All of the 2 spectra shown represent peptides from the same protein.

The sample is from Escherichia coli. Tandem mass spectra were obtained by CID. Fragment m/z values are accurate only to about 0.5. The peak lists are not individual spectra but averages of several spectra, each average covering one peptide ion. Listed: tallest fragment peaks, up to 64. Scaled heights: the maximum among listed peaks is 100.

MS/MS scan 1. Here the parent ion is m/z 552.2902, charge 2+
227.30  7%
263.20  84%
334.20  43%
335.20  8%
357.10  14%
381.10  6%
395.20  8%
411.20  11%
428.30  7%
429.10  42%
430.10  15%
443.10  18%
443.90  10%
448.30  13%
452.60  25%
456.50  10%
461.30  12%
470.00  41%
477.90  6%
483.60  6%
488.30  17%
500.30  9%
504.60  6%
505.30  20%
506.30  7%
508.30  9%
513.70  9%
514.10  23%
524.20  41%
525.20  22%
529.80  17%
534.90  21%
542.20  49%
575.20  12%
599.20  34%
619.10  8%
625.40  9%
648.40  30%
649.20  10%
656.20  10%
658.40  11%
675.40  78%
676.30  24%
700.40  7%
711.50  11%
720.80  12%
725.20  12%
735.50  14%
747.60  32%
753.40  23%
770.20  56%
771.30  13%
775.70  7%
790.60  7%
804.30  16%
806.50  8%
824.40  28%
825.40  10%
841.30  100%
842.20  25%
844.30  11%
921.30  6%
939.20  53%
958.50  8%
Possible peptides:
1) VSLELGGNAPF - very high
Fragment ions: 841.30 -> b9, 263.20 -> y2, 675.40 -> y7, 770.20 -> b8, 542.20 -> b5, 334.20 -> y3, 429.10 -> b4, 524.20 -> b5-H2O, 599.20 -> b6, 824.40 -> b9-NH3, 842.20 -> b9 isotope, 676.30 -> y7 isotope, 505.30 -> y5, 804.30 -> y8, 771.30 -> b8 isotope, 448.30 -> y4, 411.20 -> b4-H2O, 656.20 -> b7, 825.40 -> b9-NH3 isotope, 506.30 -> y5 isotope, 921.30 -> b10-NH3

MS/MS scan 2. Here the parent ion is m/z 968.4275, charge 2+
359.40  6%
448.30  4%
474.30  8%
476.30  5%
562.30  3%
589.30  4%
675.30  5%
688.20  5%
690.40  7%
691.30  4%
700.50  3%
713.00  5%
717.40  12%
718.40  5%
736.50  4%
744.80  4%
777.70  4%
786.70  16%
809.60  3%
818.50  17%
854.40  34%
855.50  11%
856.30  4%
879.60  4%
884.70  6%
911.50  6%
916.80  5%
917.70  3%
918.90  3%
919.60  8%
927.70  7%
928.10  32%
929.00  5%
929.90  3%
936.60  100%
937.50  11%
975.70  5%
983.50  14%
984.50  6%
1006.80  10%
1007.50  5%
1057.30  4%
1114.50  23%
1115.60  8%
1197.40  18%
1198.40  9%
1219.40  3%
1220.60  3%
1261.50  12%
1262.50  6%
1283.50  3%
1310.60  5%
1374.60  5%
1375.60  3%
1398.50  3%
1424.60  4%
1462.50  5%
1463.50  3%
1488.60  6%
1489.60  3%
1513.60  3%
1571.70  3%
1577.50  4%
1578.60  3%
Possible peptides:
1) NWFNLM(ox)MEHQDDLAR - high
2) NWFNLMM(ox)EHQDDLAR - very low
The doubt is over which residue is modified.
Fragment ions (top candidate): 854.40 -> y7, 1114.50 -> y9, 818.50 -> y13++, 983.50 -> y8, 717.40 -> y6, 1261.50 -> y10, 855.50 -> y7 isotope, 1115.60 -> y9 isotope, 474.30 -> y4, 1488.60 -> y12, 1262.50 -> y10 isotope, 911.50 -> y14++, 984.50 -> y8 isotope, 359.40 -> y3, 1374.60 -> y11, 675.30 -> b5, 718.40 -> y6 isotope, 1462.50 -> b11, 448.30 -> b3, 1577.50 -> b12, 589.30 -> y5, 744.80 -> y12++, 1219.40 -> b9, 1489.60 -> y12 isotope, 1578.60 -> b12 isotope, 1375.60 -> y11 isotope, 1220.60 -> b9 isotope, 1463.50 -> b11 isotope, 562.30 -> b4

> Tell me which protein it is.
Succinate-semialdehyde dehydrogenase [NADP(+)] GabD (gabD, P25526).

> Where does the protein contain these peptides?
NWFNLMMEHQDDLAR (78-92), VSLELGGNAPF (252-262).

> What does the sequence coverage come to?
26/482 residues (5%).